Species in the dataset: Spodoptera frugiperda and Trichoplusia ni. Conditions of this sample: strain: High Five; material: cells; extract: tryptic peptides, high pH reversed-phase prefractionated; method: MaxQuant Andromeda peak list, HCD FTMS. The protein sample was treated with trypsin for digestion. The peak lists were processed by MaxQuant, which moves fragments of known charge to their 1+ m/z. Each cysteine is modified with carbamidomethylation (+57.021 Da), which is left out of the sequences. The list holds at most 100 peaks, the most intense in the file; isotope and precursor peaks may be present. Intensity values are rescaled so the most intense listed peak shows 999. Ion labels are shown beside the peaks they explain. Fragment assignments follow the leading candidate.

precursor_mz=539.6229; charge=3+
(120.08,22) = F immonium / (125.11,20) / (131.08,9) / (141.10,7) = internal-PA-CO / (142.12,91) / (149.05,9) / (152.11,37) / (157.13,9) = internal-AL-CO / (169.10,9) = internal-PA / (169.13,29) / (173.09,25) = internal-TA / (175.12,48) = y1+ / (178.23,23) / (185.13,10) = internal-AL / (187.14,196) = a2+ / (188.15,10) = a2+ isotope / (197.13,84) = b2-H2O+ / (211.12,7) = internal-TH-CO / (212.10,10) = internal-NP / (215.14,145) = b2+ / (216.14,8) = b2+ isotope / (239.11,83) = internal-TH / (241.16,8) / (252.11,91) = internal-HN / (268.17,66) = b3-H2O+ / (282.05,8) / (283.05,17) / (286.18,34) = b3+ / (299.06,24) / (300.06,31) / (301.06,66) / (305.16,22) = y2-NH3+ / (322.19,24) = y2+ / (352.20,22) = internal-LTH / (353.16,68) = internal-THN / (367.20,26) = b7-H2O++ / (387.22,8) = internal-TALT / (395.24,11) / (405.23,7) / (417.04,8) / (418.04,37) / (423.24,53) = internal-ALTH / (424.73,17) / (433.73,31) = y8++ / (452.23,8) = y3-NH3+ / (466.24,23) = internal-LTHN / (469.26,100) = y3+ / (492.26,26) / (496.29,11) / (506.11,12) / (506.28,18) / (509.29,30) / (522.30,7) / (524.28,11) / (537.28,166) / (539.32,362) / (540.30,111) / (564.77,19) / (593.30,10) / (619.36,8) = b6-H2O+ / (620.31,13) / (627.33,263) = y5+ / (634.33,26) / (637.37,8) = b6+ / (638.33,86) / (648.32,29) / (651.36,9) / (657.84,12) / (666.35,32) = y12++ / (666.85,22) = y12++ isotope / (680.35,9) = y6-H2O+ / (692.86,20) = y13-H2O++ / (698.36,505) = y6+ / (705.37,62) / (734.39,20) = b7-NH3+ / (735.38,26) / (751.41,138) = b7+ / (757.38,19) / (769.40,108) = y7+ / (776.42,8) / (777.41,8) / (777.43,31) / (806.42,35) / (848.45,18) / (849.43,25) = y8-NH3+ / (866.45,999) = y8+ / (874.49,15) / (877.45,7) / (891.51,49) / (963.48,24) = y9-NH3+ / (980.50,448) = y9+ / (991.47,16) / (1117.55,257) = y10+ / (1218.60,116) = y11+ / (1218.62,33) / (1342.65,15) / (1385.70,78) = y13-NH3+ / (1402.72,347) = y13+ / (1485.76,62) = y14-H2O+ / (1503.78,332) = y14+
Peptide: LTALTHNPAASAFFR
Probability: 99%
Mods: none
Calculated mass: 1615.8471 Da
Error: -0.1 ppm
Explained intensity: 74%
Backbone bonds with an ion: 13 of 14
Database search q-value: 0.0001
Protein: N-alpha-acetyltransferase 40 (LOC113498728, A0A7E5W2C7)
Location: 177-191
Taxon: Trichoplusia ni
Measured neutral mass: 1615.847 Da
Order not fixed by the main ion series: S11-A12